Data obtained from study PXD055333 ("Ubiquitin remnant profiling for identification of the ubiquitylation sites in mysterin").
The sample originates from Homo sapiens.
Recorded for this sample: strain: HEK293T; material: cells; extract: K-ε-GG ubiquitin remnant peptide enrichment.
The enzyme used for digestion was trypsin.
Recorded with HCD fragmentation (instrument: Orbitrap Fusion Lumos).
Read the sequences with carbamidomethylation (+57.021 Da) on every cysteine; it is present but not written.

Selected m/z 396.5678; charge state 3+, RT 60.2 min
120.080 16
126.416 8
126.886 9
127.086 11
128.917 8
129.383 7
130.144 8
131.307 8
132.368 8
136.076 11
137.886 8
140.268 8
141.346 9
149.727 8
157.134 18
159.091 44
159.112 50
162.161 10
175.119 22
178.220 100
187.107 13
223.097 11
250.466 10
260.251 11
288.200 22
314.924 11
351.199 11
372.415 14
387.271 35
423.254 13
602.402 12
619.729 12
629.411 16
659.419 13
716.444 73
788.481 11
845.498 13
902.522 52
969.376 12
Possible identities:
* VSVWSK(gg)VLR (confidence 99%)
Formula: C54H90N16O14 | Calculated monoisotopic mass: 1186.6822 Da | Precursor error: -0.6 ppm | Bonds covered: 7 of 8 | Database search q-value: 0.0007 | From protein: GEL complex subunit OPTI (RAB5IF, Q9BUV8) | Position in protein: 22-30 | Taxon: Homo sapiens | Order not shown by the fragments: V1-S2
Peak identities: y(1) = 175.12, y(2) = 288.20, y(3) = 387.27, y(4) = 629.41, y(5) = 716.44, y(6) = 902.52, b(2) = 187.11, a(2) = 159.11, immonium W = 159.09